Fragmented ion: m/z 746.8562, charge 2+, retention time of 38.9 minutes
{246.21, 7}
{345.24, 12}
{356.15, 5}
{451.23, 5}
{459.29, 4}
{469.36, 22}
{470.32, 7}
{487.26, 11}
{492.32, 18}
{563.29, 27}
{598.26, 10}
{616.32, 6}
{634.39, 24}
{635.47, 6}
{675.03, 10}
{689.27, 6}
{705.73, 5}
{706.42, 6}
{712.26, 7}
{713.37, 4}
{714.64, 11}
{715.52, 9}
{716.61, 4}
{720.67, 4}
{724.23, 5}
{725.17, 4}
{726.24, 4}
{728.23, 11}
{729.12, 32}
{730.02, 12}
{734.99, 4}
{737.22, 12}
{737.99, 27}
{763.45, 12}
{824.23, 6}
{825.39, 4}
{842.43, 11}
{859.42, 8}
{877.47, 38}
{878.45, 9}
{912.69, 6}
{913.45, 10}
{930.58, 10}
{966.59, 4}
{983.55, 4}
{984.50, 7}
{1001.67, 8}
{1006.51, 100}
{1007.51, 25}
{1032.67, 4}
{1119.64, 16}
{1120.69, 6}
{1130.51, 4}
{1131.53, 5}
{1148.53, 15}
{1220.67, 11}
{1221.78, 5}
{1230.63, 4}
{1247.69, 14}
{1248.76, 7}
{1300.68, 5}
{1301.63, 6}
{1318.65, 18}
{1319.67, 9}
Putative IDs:
1. GSQTIENEAAM(ox)VAR [0.99]
Modified residues: oxidation on M11
Elemental formula: C59H101N19O24S
Calculated monoisotopic mass: 1491.6988 Da
Mass error: -0.6 ppm
Precursor neutral mass: 1491.698 Da
Cleavage: one end was not made by the enzyme
Order not shown by the fragments: G1-S2
Fragment matches: 246.21 = y2; 345.24 = y3; 356.15 = b4-H2O; 459.29 = a5; 469.36 = b5-H2O; 487.26 = b5; 492.32 = y4; 563.29 = y5; 598.26 = b6-H2O; 616.32 = b6; 634.39 = y6; 635.47 = y6 iso1; 675.03 = y12 2+; 737.99 = precursor-H2O 2+; 763.45 = y7; 842.43 = b8-NH3; 877.47 = y8; 878.45 = y8 iso1; 913.45 = b9-NH3; 930.58 = b9; 983.55 = b10-H2O; 984.50 = b10-NH3; 1006.51 = y9; 1007.51 = y9 iso1; 1119.64 = y10; 1120.69 = y10 iso1; 1130.51 = b11-H2O; 1131.53 = b11-NH3; 1148.53 = b11; 1220.67 = y11; 1221.78 = y11 iso1; 1230.63 = b12-NH3; 1247.69 = b12; 1248.76 = b12 iso1; 1300.68 = b13-H2O; 1301.63 = b13-NH3; 1318.65 = b13; 1319.67 = b13 iso1

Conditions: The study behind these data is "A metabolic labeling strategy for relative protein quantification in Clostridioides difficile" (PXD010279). Sample: Clostridioides difficile 630. Recorded for this sample: strain: 630Δerm; material: cells; extract: cytosolic protein fraction; medium: brain heart infusion (BHI) complex medium; time: late exponential phase; internal standard: 15N-labelled cells grown on 15N-CDCM. The digestion used trypsin. MS2 spectra: CID, acquired on LTQ Orbitrap Velos. Expect fragment mass errors of up to 0.5 m/z.